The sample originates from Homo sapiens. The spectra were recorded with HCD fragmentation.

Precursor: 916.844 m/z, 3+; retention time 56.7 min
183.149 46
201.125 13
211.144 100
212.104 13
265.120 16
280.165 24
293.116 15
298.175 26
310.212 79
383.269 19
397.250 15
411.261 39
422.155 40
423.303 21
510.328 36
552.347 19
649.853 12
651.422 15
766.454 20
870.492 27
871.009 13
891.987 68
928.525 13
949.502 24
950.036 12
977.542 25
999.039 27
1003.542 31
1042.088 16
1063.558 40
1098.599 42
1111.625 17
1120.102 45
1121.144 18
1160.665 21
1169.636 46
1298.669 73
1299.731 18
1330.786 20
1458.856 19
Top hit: LSPLVLEVDPN[+0.9840]IQAVRTQEKEQIK
ID confidence: tentative, 45%
Also possible: LSPLVLEVDPNIQ[+0.9840]AVRTQEKEQIK, doubtful, 35%; LSPLVLEVDPNIQAVRTQ[+0.9840]EKEQIK, doubtful, 5%
Localization is not certain.
Species: Homo sapiens; Observed mass: 2747.510 Da
Fragment ions (first sequence): 201.125 [b2], 280.165 [b3-H2O], 298.175 [b3], 310.212 [internal-PLV], 411.261 [b4], 510.328 [b5], 891.987 [y15(2+)], 949.502 [y16(2+)], 999.039 [y17(2+)], 1003.542 [y8], 1063.558 [y18(2+)], 1120.102 [y19(2+)], 1169.636 [y20(2+)]